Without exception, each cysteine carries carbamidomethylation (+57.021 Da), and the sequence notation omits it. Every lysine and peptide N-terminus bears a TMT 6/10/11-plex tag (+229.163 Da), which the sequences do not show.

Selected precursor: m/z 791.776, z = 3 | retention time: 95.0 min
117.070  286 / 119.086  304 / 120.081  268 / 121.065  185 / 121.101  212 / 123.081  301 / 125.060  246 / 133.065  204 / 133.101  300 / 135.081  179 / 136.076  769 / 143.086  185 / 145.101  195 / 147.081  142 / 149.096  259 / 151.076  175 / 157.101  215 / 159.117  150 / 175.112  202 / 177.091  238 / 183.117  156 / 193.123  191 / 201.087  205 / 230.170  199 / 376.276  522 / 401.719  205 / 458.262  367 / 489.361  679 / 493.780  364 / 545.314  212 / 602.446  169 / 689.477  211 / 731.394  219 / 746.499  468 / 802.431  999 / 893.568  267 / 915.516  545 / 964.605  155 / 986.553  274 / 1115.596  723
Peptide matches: {"TVDWALAEYMAFGSLLK": "99%"}
Mods: only the fixed ones | Formula: C106[13C]8H175N21[15N]2O29S | Bonds covered: 13 of 16 | Measured neutral mass: 2372.306 Da | Order not fixed by the main ion series: T1-D3, Y9-M10
Marked peaks: y1 at 376.28; y2 at 489.36; y3 at 602.45; y4 at 689.48; y5 at 746.50; y6 at 893.57; y7 at 964.61; b3 at 545.31; b4 at 731.39; b5 at 802.43; b6 at 915.52; b7 at 986.55; b8 at 1115.60; int AE at 201.09; immonium F at 120.08; immonium Y at 136.08; cleaved tag at 230.17

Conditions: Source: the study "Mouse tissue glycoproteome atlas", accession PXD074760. Organism of origin: Mus musculus. This study builds a tissue-resolved N-glycoproteome and proteome atlas of adult male and female C57BL/6N mice across 19 tissues to find sex-linked glycosylation differences. For each tissue, digests from five male and five female mice plus a pooled reference were TMT11plex-labelled, then analysed as HILIC-enriched glycopeptide and unenriched peptide fractions. Conditions of this sample: strain: C57BL/6N; material: small intestine; extract: glycopeptide enriched (ZIC-HILIC); sex: 5 male and 5 female mice plus pooled reference in one TMT set. The protein sample was treated with trypsin for digestion. Fragmentation was carried out by HCD, with Orbitrap Exploris 240 as the instrument.